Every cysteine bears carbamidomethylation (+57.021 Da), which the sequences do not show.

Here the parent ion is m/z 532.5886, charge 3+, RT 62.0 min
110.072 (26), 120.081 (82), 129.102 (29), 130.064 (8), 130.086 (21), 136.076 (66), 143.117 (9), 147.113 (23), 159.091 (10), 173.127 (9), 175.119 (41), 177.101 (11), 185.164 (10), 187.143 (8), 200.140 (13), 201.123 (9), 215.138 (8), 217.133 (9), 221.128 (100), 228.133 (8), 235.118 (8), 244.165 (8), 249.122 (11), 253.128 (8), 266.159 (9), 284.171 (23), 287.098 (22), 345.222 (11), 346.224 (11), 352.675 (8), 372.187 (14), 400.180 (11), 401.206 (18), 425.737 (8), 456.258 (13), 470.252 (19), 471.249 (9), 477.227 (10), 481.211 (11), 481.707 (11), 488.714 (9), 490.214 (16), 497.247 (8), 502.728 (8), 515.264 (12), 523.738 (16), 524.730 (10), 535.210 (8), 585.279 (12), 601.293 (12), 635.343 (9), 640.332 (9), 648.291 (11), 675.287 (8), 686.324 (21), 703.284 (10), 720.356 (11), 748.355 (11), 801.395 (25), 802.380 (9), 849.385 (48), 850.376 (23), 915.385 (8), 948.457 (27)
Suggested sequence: TFGDNIVYTDWHK 0.99
Calculated mass: 1594.7416 Da | Precursor mass error: +1.5 ppm | Share of listed intensity explained: 55% | Order not shown by the fragments: T1-F2, G3-N5
Assignments: imm H at 110.07; imm F at 120.08; y1-18 at 129.10; y1-17 at 130.09; imm Y at 136.08; y1 at 147.11; imm W at 159.09; internal NI-28 at 200.14; a2 at 221.13; internal NI at 228.13; b2 at 249.12; y2-18 at 266.16; y2 at 284.17; internal GDN at 287.10; internal GDNI at 400.18; y3 at 470.25; b5 at 535.21; y4 at 585.28; b6 at 648.29; y5 at 686.32; y6 at 849.39; y7 at 948.46

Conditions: The digest was prepared with trypsin. Spectra were acquired by HCD fragmentation; the instrument was Q Exactive HF-X.